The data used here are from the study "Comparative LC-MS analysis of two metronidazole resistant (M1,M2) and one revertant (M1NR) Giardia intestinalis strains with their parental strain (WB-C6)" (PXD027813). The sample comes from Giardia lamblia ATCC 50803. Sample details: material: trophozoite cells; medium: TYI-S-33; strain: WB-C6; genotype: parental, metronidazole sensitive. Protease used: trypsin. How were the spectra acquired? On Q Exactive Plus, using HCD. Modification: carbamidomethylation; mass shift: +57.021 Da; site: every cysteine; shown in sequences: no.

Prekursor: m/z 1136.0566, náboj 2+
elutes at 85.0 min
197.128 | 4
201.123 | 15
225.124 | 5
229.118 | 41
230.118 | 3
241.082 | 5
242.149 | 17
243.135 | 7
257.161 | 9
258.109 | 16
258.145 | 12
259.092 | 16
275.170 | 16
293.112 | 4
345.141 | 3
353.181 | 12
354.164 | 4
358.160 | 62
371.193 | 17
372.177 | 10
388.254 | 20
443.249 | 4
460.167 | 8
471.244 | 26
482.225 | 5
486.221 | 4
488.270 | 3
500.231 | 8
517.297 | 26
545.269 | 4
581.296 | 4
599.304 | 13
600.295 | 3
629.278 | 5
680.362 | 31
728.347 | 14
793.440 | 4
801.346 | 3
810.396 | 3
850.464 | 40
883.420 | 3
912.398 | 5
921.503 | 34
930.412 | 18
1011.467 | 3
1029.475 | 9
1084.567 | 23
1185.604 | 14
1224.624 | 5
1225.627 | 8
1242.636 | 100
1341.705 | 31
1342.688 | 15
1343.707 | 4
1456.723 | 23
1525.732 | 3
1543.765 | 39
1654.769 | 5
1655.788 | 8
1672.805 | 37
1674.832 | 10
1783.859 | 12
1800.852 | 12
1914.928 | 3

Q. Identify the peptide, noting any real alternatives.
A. VEELQESDVGTYAGLYELQK
Probability: 99%

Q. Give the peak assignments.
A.
m/z 201.123: a2+
m/z 225.124: int EL-H2O
m/z 229.118: b2+
m/z 241.082: int EE-H2O
m/z 242.149: int LQ
m/z 243.135: int EL
m/z 257.161: y2-H2O+
m/z 258.109: int QE
m/z 258.145: y2-NH3+
m/z 259.092: int EE
m/z 275.170: y2+
m/z 293.112: int YE
m/z 345.141: int QES
m/z 353.181: int ELQ-H2O
m/z 354.164: int EEL-H2O
m/z 358.160: b3+
m/z 371.193: int ELQ
m/z 372.177: int EEL
m/z 388.254: y3+
m/z 443.249: a4+
m/z 460.167: int QESD
m/z 471.244: b4+
m/z 500.231: int EELQ
m/z 517.297: y4+
m/z 581.296: b5-H2O+
m/z 599.304: b5+
m/z 680.362: y5+
m/z 728.347: b6+
m/z 793.440: y6+
m/z 850.464: y7+
m/z 912.398: b8-H2O+
m/z 921.503: y8+
m/z 930.412: b8+
m/z 1011.467: b9-H2O+
m/z 1029.475: b9+
m/z 1084.567: y9+
m/z 1185.604: y10+
m/z 1224.624: y11-H2O+
m/z 1242.636: y11+
m/z 1341.705: y12+
m/z 1456.723: y13+
m/z 1543.765: y14+
m/z 1655.788: y15-NH3+
m/z 1672.805: y15+
m/z 1783.859: y16-NH3+
m/z 1800.852: y16+

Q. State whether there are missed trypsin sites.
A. There are none.

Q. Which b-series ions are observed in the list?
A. b2, b3, b4, b5, b6, b8 and b9.

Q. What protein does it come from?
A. T-complex protein 1 subunit gamma (GL50803_0017411, A8B8R9, Giardia intestinalis), residues 368 to 387.

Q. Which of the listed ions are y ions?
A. y2, y3, y4, y5, y6, y7, y8, y9, y10, y11, y12, y13, y14, y15 and y16.